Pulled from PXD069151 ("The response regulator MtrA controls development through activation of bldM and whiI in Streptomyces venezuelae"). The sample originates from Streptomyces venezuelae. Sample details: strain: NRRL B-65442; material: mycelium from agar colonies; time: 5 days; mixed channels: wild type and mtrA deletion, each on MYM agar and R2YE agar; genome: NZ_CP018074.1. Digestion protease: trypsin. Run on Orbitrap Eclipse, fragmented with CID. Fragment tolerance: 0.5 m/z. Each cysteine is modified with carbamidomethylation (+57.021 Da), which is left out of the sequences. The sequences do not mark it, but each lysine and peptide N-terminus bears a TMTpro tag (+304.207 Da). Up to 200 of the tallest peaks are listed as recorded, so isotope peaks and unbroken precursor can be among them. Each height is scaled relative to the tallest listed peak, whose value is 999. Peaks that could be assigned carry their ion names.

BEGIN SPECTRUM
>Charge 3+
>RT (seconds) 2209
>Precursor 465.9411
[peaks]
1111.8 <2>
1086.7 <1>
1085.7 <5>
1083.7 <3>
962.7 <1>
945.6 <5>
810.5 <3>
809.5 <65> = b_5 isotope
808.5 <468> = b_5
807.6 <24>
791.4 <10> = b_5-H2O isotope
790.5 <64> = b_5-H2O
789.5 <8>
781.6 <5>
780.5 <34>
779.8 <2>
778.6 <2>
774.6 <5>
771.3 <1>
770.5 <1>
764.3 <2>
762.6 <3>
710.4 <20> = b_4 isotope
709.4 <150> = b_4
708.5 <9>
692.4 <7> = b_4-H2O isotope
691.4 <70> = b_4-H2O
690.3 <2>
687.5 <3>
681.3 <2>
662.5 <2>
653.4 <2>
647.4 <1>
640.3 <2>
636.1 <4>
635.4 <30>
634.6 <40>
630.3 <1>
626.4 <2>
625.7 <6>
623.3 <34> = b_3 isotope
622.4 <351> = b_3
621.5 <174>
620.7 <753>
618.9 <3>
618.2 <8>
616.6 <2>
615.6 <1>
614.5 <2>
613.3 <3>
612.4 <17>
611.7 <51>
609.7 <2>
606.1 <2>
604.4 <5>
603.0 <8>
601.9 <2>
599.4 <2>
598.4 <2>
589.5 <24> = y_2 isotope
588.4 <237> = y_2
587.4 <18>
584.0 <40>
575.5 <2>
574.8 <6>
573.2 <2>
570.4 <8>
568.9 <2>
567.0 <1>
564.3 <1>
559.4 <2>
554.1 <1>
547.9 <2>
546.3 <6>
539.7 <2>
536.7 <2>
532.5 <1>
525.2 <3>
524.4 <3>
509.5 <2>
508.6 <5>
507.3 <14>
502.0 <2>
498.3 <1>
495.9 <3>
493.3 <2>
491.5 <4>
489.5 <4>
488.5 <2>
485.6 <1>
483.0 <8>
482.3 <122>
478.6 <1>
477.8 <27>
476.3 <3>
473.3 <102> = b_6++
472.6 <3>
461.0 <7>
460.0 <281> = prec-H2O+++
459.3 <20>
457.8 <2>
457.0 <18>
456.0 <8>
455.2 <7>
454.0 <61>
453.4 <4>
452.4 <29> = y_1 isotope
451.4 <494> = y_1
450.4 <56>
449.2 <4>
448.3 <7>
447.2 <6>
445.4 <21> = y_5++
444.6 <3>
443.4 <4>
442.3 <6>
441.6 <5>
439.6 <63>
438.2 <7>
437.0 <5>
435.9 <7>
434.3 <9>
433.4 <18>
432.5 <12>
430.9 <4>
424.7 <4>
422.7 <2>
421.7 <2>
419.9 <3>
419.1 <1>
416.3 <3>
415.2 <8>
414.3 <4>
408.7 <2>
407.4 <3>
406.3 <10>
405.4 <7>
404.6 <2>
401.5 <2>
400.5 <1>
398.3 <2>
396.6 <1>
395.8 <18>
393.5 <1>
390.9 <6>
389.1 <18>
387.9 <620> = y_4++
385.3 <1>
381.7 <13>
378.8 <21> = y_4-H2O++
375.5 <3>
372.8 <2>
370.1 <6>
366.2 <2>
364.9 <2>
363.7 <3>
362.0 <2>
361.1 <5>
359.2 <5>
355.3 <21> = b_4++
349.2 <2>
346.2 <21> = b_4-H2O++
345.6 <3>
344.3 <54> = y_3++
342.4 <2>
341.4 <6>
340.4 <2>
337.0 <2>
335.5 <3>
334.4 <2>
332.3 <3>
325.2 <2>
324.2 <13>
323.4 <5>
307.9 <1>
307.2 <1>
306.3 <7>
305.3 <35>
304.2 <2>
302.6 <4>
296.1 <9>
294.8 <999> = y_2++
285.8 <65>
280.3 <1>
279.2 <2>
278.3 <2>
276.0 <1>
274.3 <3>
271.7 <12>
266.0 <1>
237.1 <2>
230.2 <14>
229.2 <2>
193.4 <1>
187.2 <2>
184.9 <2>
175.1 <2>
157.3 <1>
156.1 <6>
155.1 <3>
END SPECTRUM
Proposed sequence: TTDSVHK (prob. 99%)
Monoisotopic mass: 1394.8015 Da
Error: -0.0 ppm
Intensity explained: 65%
Backbone bonds with an ion: 5 of 6
Protein's organism: Streptomyces venezuelae
Stretches of unproven order: T1-T2